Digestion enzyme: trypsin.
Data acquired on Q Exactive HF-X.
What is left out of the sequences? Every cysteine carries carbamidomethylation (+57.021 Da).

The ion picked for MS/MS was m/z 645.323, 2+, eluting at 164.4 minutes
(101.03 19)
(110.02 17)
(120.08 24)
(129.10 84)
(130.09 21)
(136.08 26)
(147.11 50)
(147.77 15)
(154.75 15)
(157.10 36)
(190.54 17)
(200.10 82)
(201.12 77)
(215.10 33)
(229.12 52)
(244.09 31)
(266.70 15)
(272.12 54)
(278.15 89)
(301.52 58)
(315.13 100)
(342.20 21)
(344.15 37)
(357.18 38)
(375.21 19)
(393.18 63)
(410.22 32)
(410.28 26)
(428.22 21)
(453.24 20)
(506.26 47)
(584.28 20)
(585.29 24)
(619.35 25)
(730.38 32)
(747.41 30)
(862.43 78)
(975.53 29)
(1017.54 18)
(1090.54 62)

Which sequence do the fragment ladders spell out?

Since the precursor at m/z 645.323 has charge 2+, its neutral mass is 1288.631 Da.

y ions read from the C-terminal end; the starting point is water plus a proton (19.018):
y1 147.11: +128.09 = K
y2 278.15: +131.04 = M
y3 393.18: +115.03 = D
y4 506.26: +113.08 = L/I
y5 619.35: +113.09 = L/I
y6 747.41: +128.06 = Q
y7 862.43: +115.02 = D
y9 1090.54: +228.11 = a gap, perhaps D + L/I, or E + V, or M + P
Beyond the last y ion, up to the whole peptide (MH+): 199.10 = a gap, perhaps A + Q

b ladder, starting at 1.007 for a proton, read from the N-terminus:
b1 101.03: +100.02 = G with the terminal +43.01
b2 200.10: +99.07 = V
b3 315.13: +115.03 = D
b4 428.22: +113.09 = L/I

We match the spectrum to (carb)-GVDLDQLLDMK, calculated mass 1288.633 Da. Telling L from I takes more than these masses.

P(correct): 0.85
Peak labels:
101.03,b1
129.10,y1-H2O
130.09,y1-NH3
147.11,y1
200.10,b2
201.12,internal-DL-CO
215.10,internal-VD
229.12,internal-DL
244.09,internal-DQ
278.15,y2
315.13,b3
342.20,internal-LLD
344.15,internal-DLD
357.18,internal-LDQ
393.18,y3
428.22,b4
506.26,y4
619.35,y5
730.38,y6-NH3
747.41,y6
862.43,y7
1090.54,y9